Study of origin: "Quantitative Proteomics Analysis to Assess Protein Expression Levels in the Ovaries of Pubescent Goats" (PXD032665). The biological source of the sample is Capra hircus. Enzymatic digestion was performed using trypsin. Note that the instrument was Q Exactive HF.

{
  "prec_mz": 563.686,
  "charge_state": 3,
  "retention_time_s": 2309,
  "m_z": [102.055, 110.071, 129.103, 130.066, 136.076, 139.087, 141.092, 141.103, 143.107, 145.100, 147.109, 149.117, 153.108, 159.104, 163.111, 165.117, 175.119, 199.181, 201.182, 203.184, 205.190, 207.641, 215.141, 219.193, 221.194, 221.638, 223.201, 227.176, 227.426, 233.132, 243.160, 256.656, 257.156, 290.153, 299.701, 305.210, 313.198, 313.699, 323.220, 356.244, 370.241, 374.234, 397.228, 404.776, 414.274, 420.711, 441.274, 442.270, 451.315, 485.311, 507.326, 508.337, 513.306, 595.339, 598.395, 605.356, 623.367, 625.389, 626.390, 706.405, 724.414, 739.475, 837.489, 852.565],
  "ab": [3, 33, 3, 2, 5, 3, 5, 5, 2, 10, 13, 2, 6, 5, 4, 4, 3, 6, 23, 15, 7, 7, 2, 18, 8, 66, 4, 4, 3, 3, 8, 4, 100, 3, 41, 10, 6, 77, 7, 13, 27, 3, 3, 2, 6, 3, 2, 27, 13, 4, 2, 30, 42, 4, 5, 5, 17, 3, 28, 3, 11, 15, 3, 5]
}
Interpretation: [+304.2054]-HAIILLTDGK[+304.2054] (99%)
Molecular formula: C63[13C]14H133N19[15N]2O20
Monoisotopic mass: 1688.0446 Da
Share of listed intensity explained: 66%
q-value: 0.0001
Fragment ions: 110.071 Imm-H | 199.181 internal II-28 | 221.638 b1(2+) | 227.176 internal II | 257.156 b2(2+) | 305.210 tag ion | 313.699 b3(2+) | 370.241 b4(2+) | 414.274 a1 | 442.270 b1 | 451.315 y1 | 485.311 a2 | 508.337 y2 | 513.306 b2 | 598.395 a3 | 605.356 y3-18 | 623.367 y3 | 626.390 b3 | 706.405 y4-18 | 724.414 y4 | 739.475 b4 | 837.489 y5 | 852.565 b5